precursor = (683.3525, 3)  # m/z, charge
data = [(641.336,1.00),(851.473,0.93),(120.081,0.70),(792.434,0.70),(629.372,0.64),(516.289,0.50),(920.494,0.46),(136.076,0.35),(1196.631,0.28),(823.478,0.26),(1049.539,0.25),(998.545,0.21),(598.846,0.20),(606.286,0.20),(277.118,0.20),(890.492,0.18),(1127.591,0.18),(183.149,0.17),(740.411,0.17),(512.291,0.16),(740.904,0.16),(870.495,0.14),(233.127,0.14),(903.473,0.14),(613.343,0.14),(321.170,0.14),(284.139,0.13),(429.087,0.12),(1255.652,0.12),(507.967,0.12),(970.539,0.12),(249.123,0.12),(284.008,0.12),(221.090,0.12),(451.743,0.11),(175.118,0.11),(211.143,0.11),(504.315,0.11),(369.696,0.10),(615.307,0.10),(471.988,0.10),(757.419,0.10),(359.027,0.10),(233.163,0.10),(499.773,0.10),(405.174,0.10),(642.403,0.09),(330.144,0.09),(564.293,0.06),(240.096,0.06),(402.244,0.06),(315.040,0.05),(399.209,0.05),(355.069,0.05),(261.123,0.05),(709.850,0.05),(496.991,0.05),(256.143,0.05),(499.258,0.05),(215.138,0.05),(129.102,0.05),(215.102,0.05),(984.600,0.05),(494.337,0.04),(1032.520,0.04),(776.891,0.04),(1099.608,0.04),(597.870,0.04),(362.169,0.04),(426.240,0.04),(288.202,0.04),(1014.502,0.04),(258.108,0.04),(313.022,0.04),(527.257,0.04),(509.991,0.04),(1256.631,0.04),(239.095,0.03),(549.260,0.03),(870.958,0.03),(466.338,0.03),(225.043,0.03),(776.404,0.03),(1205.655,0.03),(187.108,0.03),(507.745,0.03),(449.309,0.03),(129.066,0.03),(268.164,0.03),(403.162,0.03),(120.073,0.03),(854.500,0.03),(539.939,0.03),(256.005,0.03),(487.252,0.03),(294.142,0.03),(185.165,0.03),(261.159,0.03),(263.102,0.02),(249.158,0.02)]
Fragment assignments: 175.12: y1 +R, 288.20: y2 +L, 402.24: y3 +N, 516.29: y4 +N, 629.37: y5 +I, 792.43: y6 +Y, 920.49: y7 +Q, 1049.54: y8 +E, 399.21: b3 +RQN, 512.29: b4 +L, 641.34: b5 +E, 321.17: b5 2+, 369.70: b6 2+ +P, 851.47: b7 +L, 426.24: b7 2+, 998.55: b8 +F, 499.77: b8 2+, 1127.59: b9 +E, 564.29: b9 2+, 1255.65: b10 +Q, 709.85: b11 2+ +Y, 499.26: y4-NH3, 903.47: y7-NH3, 1032.52: y8-NH3, 613.34: a5, 823.48: a7, 970.54: a8, 183.15: internal-PL-CO, 211.14: internal-PL, 233.16: internal-LF-CO, 240.10: internal-EQ-H2O, 249.12: internal-FE-CO, 258.11: internal-EQ, 261.16: internal-LF, 277.12: internal-FE, 405.17: internal-FEQ, 487.25: internal-EPLF, 120.08: Imm-F, 136.08: Imm-Y
Interpretation: RQNLEPLFEQYINNLR isolated at M+1
Reliability: probable, 90%
Other candidates: -
Mods: none
Molecular formula: C91H143N27O27
Bond coverage: 13 of 15
Observed mass: 2047.036 Da (M+1 peak)

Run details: The origin of the sample is Homo sapiens. These are HCD spectra.